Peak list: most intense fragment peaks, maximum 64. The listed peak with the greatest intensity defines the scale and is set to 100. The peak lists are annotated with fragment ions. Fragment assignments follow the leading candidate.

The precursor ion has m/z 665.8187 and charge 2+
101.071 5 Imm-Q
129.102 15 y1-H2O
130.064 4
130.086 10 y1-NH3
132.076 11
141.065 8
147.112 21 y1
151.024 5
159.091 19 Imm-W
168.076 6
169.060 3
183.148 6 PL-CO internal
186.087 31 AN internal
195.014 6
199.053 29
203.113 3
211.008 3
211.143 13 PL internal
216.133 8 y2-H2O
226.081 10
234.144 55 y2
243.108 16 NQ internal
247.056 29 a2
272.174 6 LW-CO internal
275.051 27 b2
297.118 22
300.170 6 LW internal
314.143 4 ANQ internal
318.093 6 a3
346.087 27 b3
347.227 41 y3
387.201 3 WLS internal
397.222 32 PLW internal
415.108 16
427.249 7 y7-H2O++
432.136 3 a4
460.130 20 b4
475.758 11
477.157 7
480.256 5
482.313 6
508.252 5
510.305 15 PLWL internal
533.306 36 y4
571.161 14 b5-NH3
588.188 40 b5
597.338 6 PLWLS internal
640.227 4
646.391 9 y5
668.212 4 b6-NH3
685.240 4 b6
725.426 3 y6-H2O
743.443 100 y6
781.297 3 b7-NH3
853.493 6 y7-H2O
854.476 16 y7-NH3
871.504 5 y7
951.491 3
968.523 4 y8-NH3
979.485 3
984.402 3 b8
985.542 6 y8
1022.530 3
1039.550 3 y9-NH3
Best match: C(+39.99)MANQPLWLSK
Match confidence: likely
Observed mass: 1329.623 Da

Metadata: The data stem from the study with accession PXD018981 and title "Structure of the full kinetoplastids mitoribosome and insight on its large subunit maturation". Species in the dataset: Leishmania tarentolae and Trypanosoma cruzi cruzi. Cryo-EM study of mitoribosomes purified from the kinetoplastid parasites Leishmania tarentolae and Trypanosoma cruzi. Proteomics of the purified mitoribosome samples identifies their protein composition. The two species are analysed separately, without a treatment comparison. The sample was digested using trypsin. Acquisition instrument: Q Exactive.